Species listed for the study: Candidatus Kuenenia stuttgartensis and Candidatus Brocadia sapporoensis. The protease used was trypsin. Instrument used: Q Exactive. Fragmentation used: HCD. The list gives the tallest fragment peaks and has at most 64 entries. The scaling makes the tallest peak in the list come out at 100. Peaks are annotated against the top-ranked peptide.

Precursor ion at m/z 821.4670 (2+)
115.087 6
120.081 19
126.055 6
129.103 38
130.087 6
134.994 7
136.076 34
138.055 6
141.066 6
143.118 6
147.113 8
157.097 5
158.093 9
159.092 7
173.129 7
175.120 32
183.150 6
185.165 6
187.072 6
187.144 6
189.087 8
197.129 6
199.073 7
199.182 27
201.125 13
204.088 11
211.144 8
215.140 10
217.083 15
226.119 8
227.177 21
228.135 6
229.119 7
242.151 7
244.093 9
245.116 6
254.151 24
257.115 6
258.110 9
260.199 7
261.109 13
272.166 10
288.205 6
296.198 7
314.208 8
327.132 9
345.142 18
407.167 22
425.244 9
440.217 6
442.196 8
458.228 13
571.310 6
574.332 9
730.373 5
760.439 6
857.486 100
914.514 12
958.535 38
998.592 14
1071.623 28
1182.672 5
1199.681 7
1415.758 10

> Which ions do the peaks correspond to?
175.120 is y1 +R, 288.205 is y2 +L, 574.332 is y5 +TNA, 760.439 is y7 +SV, 857.486 is y8 +P, 958.535 is y9 +T, 1071.623 is y10 +L, 1199.681 is y11 +Q, 1415.758 is y13 +SE, 227.177 is b2 +LL, 314.208 is b3 +S, 571.310 is b5 +EQ, 158.093 is y1-NH3, 296.198 is b3-H2O, 425.244 is b4-H2O, 199.182 is a2, 327.132 is internal SEQ-H2O, 345.142 is internal SEQ, 458.228 is internal LSEQ

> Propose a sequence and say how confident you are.
#1 LLSEQLTPSVTNALR: 0.99

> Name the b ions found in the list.
b2, b3 and b5.